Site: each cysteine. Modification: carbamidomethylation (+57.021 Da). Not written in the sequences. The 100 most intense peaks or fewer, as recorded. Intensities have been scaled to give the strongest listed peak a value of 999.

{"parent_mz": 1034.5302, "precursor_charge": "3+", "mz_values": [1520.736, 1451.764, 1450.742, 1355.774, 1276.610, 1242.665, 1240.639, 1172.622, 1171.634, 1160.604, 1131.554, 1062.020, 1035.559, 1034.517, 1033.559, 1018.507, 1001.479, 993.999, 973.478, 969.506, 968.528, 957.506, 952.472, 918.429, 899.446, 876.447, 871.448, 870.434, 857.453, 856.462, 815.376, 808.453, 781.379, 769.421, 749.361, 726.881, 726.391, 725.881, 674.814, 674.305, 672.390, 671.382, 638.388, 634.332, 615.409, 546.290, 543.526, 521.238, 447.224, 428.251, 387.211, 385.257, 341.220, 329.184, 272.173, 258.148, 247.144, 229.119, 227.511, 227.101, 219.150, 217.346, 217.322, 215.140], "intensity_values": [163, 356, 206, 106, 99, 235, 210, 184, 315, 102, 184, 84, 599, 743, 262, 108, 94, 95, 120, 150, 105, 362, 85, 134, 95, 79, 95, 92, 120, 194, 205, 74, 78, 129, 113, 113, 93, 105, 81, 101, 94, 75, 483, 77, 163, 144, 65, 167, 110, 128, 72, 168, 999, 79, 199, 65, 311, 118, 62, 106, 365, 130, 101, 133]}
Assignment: AFVEVNEEGTEAAAATGVIATLTSMPLSPPK - probable
Mods: none | Bond coverage: 12 of 30 | Protein match: Serpin B6 (zgc:173729, A7MCE3) | Protein positions: 380-410 | Protein's organism: Danio rerio | Stretches of unproven order: A1-E4, N6-E8, G9-V18, T21-L22, P26-L27, P29-K31
Matched peaks:
329.184,ATGV internal
341.220,y3
428.251,y4
447.224,b4
546.290,b5
638.388,y6
769.421,y7
856.462,y8
918.429,b8
957.506,y9
1171.634,y11
1242.665,y12
1355.774,y13

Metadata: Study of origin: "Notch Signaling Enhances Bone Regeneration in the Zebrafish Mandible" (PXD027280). Organism of origin: Danio rerio. Recorded for this sample: material: regenerating mandible tissue. Protein digestion was performed with trypsin. Data were collected on Q Exactive HF. Multiply charged fragments may be listed at their singly charged m/z, since the data were charge-deconvoluted.